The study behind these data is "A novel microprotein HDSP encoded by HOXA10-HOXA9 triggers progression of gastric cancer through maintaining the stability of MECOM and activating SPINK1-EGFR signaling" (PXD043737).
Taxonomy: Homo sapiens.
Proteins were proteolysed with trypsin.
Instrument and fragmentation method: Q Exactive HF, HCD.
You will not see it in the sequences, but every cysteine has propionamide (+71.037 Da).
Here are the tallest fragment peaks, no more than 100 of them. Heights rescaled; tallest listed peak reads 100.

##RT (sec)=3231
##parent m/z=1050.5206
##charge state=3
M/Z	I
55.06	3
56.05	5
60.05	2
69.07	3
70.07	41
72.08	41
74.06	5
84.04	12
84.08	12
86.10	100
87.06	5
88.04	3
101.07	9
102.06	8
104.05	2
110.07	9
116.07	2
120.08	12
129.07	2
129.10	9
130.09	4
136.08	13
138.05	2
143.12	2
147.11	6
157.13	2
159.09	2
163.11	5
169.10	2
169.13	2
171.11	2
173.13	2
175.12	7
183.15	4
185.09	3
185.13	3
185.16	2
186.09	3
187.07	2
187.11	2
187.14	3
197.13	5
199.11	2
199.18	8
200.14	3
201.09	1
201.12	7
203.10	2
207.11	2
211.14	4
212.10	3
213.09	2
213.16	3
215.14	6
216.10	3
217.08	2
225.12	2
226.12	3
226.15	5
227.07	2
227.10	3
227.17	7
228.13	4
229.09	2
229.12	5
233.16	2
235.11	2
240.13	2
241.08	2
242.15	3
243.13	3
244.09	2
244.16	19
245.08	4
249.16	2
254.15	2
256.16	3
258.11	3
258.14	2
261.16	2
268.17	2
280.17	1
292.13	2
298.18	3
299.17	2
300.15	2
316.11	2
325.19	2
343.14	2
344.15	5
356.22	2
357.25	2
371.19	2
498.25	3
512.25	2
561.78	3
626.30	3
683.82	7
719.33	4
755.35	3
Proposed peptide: ADIIHACDIVEDAAIAYGYNNIQM[+15.9949]TLPK 90%
Theoretical neutral mass: 3148.5209 Da | Share of listed intensity explained: 78% | Cleavages seen: 10 of 27 | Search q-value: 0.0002 | Organism: Homo sapiens | Order not fixed by the main ion series: A1-D2, I4-I9, A14-T25
Labelled peaks:
m/z 147.11: y1
m/z 74.06: y1++
m/z 244.16: y2
m/z 357.25: y3
m/z 187.07: b2
m/z 300.15: b3
m/z 512.25: b9++
m/z 561.78: b10++
m/z 626.30: b11++
m/z 683.82: b12++
m/z 719.33: b13++
m/z 129.10: y1-H2O
m/z 130.09: y1-NH3
m/z 226.15: y2-H2O
m/z 157.13: internal-AI-CO
m/z 183.15: internal-LP-CO
m/z 185.13: internal-AI
m/z 185.16: internal-IV-CO
m/z 187.14: internal-TL-CO
m/z 197.13: internal-TL-H2O
m/z 199.18: internal-II-CO
m/z 200.14: internal-NI-CO
m/z 201.12: internal-DI-CO
m/z 207.11: internal-AY-CO
m/z 211.14: internal-LP
m/z 213.16: internal-IV
m/z 215.14: internal-TL
m/z 217.08: internal-ED-CO
m/z 227.07: internal-ED-H2O
m/z 227.17: internal-II
m/z 228.13: internal-NI
m/z 229.09: internal-NN
m/z 229.12: internal-DI
m/z 235.11: internal-AY
m/z 242.15: internal-IQ
m/z 245.08: internal-ED
m/z 256.16: internal-AAI
m/z 258.11: internal-DAA
m/z 292.13: internal-AYG
m/z 316.11: internal-EDA
m/z 344.15: internal-VED
m/z 371.19: internal-DAAI
m/z 70.07: imm. P
m/z 72.08: imm. V
m/z 84.04: imm. E-H2O
m/z 84.08: imm. K-NH3
m/z 86.10: imm. L/I
m/z 87.06: imm. N
m/z 88.04: imm. D
m/z 101.07: imm. Q
m/z 102.06: imm. E
m/z 104.05: imm. M
m/z 110.07: imm. H
m/z 136.08: imm. Y